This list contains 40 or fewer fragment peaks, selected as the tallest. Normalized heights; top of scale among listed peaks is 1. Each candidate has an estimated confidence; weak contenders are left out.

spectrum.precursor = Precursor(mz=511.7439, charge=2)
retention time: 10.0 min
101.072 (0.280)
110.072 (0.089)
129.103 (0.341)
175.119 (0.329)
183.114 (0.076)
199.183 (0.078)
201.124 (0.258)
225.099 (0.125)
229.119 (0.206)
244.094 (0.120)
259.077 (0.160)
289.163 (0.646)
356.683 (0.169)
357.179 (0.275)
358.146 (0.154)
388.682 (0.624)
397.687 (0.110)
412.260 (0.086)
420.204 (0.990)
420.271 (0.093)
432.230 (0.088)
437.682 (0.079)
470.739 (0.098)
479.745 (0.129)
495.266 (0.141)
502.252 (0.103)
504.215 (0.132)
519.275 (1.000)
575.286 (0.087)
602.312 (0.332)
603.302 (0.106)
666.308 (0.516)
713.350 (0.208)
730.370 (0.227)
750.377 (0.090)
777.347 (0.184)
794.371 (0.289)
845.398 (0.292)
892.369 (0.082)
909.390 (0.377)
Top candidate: LDQM(ox)VMGGR
Confidence in the match: almost certain, 99%
Theoretical neutral mass: 1021.4685 Da; Precursor mass error: +4.7 ppm; Explained intensity: 70%; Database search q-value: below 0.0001; Species: Acididesulfobacillus acetoxydans; Measured neutral mass: 1021.473 Da
Assigned peaks: y1 175.12, y3 289.16, y4 420.20, y5 519.28, y6 666.31, y7 794.37, y7 2+ 397.69, y8 909.39, b2 229.12, b3 357.18, b4 504.22, y5-NH3 502.25, y6-CH4SO 602.31, y7-CH4SO 730.37, y7-NH3 777.35, y8-CH4SO 845.40, y8-NH3 892.37, a2 201.12, prec-CH4SO 2+ 479.75, int(DQ) 244.09, imm Q 101.07

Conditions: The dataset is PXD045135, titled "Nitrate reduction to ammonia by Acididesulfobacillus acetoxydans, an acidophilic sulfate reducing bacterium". The sample was prepared from Acididesulfobacillus acetoxydans. The protease used was trypsin. Acquisition: HCD on Orbitrap Exploris 480.